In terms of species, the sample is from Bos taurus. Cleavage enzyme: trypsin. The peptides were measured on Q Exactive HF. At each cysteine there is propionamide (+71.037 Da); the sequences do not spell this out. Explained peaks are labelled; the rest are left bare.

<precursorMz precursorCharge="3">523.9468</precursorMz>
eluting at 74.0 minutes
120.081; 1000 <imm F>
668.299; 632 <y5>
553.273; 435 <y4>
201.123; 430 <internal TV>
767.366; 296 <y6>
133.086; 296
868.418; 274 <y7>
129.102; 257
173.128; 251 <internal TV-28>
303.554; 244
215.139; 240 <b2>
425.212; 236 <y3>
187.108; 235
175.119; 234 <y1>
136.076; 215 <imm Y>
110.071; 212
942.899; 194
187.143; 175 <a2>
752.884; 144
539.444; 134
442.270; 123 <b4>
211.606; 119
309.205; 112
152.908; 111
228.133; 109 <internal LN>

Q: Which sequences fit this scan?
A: ITLNLFTVDQSYR
Chance of being right: 0.99

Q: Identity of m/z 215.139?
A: m/z 215.139 is identified as b2, representing the first 2 residues (IT), charge 1+.